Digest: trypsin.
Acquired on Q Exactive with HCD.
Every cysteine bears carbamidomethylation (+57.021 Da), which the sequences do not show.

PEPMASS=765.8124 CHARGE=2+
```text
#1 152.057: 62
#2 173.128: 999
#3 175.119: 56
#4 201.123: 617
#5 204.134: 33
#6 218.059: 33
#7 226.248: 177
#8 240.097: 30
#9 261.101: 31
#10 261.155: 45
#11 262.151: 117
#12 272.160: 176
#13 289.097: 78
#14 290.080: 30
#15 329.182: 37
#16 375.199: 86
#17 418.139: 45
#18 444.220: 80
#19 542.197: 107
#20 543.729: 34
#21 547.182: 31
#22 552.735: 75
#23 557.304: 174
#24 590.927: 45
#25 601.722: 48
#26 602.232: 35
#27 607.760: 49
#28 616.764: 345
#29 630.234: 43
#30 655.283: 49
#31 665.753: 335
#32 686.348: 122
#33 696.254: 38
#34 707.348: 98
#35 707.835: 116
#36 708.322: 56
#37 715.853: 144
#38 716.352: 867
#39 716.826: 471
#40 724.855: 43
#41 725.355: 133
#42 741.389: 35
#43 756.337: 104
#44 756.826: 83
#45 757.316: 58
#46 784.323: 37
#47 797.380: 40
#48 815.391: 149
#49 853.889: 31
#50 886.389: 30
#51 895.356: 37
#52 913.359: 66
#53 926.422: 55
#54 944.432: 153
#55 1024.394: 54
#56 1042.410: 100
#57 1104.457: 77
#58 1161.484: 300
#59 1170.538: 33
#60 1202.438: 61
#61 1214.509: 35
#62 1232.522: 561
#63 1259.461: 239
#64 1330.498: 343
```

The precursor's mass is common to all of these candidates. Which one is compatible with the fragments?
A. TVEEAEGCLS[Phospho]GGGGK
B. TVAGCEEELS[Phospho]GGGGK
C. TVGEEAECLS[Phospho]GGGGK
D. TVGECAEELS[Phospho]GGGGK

TVAGCEEELS[Phospho]GGGGK, candidate B.

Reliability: very high
Matched peaks:
* 204.134 = y2
* 261.155 = y3
* 375.199 = y5
* 542.197 = y6
* 655.283 = y7
* 784.323 = y8
* 913.359 = y9
* 1042.410 = y10
* 1202.438 = y11
* 601.722 = y11²⁺
* 1259.461 = y12
* 630.234 = y12²⁺
* 1330.498 = y13
* 665.753 = y13²⁺
* 201.123 = b2
* 272.160 = b3
* 329.182 = b4
* 444.220 = y6-H3PO4
* 557.304 = y7-H3PO4
* 686.348 = y8-H3PO4
* 815.391 = y9-H3PO4
* 895.356 = y9-H2O
* 944.432 = y10-H3PO4
* 1024.394 = y10-H2O
* 1104.457 = y11-H3PO4
* 552.735 = y11-H3PO4²⁺
* 1161.484 = y12-H3PO4
* 1232.522 = y13-H3PO4
* 616.764 = y13-H3PO4²⁺
* 173.128 = a2
* 716.826 = precursor-H3PO4²⁺
* 218.059 = internal GC
* 289.097 = internal AGC
* 290.080 = internal CE
* 418.139 = internal AGCE